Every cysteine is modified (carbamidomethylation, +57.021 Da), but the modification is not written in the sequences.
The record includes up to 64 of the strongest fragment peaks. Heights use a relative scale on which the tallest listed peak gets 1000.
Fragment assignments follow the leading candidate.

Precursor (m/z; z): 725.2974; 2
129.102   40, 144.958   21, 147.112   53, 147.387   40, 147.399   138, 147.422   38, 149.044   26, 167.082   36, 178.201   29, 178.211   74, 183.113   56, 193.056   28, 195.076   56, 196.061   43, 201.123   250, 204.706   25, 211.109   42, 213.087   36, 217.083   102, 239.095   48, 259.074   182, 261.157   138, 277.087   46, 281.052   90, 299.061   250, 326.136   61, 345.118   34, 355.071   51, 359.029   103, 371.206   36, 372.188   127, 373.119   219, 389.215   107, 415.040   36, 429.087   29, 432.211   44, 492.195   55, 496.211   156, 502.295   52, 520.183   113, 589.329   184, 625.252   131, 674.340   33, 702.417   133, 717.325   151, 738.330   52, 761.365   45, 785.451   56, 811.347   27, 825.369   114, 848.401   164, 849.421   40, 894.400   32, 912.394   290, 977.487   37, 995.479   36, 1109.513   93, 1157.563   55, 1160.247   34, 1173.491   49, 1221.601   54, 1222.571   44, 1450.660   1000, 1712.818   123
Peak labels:
m/z 147.11: y1 +K
m/z 496.21: y4 +SM(+15.99)D
m/z 625.25: y5 +E
m/z 738.33: y6 +I
m/z 825.37: y7 +S
m/z 912.39: y8 +S
m/z 1173.49: y10 +NF
m/z 277.09: b2 +EM(+15.99)
m/z 129.10: y1-H2O
m/z 432.21: y4-CH4SO
m/z 674.34: y6-CH4SO
m/z 761.37: y7-CH4SO
m/z 848.40: y8-CH4SO
m/z 894.40: y8-H2O
m/z 1109.51: y10-CH4SO
m/z 213.09: b2-CH4SO
m/z 259.07: b2-H2O
m/z 373.12: b3-H2O
m/z 520.18: b4-H2O
Peptide call: EM(+15.99)NFSSIESM(+15.99)DK
Probability: 0.99
Monoisotopic mass: 1448.5799 Da | Mass error: +0.2 ppm | Share of listed intensity explained: 31% | Cleavages seen: 7 of 11 | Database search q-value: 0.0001 | Residues whose order the peaks leave open: E1-M2, N3-F4, S9-D11

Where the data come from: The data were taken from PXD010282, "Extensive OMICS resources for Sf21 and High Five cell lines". The study's record names Spodoptera frugiperda and Trichoplusia ni. The sample: strain: High Five; material: cells; extract: tryptic peptides, high pH reversed-phase prefractionated; method: MaxQuant Andromeda peak list, HCD FTMS. Cleaved with trypsin. Fragments with a clear isotope pattern were recalculated as singly charged ions.